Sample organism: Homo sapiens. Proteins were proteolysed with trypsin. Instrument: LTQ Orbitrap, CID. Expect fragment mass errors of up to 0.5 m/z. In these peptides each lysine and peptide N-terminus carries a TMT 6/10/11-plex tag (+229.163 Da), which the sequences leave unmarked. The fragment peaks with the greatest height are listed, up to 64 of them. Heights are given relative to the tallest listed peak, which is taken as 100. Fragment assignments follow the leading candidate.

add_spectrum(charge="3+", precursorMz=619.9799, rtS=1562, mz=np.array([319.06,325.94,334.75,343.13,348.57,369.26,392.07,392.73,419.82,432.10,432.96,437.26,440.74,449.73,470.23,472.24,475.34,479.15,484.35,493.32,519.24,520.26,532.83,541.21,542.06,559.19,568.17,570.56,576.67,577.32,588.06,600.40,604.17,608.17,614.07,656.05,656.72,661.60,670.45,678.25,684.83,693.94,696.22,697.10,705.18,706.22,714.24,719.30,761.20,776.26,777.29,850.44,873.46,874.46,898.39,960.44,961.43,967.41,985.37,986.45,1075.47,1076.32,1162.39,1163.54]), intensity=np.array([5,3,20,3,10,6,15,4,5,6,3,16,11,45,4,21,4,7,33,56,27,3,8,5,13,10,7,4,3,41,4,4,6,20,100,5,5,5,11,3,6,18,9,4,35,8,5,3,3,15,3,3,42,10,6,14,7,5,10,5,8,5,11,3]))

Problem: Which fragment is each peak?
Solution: [(319.06, "y3"), (343.13, "b1"), (348.57, "b4++"), (392.07, "b5++"), (432.10, "y4"), (437.26, "y8++"), (449.73, "b6++"), (472.24, "b2"), (484.35, "b7-H2O++"), (493.32, "b7++"), (519.24, "y5"), (520.26, "y5 isotope"), (532.83, "b8-H2O++"), (541.21, "b3-H2O"), (542.06, "b8++"), (559.19, "b3"), (577.32, "b9++"), (614.07, "precursor-H2O+++"), (670.45, "b10++"), (678.25, "b4-H2O"), (693.94, "y13++"), (696.22, "b4"), (697.10, "b4 isotope"), (705.18, "y6"), (706.22, "y6 isotope"), (776.26, "y7"), (777.29, "y7 isotope"), (873.46, "y8"), (874.46, "y8 isotope"), (898.39, "b6"), (960.44, "y9"), (961.43, "y9 isotope"), (985.37, "b7"), (986.45, "b7 isotope"), (1075.47, "y10"), (1076.32, "y10 isotope"), (1162.39, "y11"), (1163.54, "y11 isotope")]

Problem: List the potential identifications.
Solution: {"LESHSDSPAWSLSGR": "99%"}